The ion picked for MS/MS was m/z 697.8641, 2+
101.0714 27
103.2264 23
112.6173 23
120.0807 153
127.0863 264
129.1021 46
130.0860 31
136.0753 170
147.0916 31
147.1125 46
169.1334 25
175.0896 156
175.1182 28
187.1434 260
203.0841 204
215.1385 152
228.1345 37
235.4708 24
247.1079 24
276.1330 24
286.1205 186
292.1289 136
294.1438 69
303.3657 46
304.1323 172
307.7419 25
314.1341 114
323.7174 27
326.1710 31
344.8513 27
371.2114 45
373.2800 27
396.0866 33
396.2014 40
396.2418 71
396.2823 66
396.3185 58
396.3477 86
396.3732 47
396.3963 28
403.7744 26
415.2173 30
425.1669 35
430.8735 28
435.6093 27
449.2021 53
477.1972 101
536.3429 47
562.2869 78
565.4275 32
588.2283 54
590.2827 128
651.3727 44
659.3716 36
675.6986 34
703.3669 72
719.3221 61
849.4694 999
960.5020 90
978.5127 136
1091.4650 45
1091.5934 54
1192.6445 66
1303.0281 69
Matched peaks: {"y7+": 849.4694, "int(TL-CO)": 187.1434, "b2+": 203.0841, "b3-H2O+": 286.1205, "b3+": 304.1323, "Imm-Y": 136.0753, "a2+": 175.0896, "int(TL)": 215.1385, "y8+": 978.5127, "int(PTDYL)": 590.2827, "int(PTD)": 314.1341, "int(PTDY)": 477.1972, "y8-H2O+": 960.5020, "int(PTDYLL)": 703.3669, "y10+": 1192.6445, "y9+": 1091.5934, "y4+": 536.3429, "y1+": 147.1125, "y1-H2O+": 129.1021, "y5+": 651.3727, "y1-NH3+": 130.0860, "y3+": 373.2800}
Candidate sequences:
1. AMTLEPTDYLLK [99%]
Modified residues: none
Precursor mass error: -1.9 ppm
Share of listed intensity explained: 61%
Bond coverage: 8 of 11
Neutral mass: 1393.714 Da
Residues the ladder does not order: A1-M2, P6-T7

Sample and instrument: Taxonomy: Schistosoma mansoni. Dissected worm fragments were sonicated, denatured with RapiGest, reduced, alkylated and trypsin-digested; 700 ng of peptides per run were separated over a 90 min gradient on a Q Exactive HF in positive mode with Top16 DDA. Sample conditions: material: esophageal fragment of adult worm; time: adult, 45 days after mouse infection. Enzymatic digestion was performed using trypsin. Source instrument: Q Exactive HF.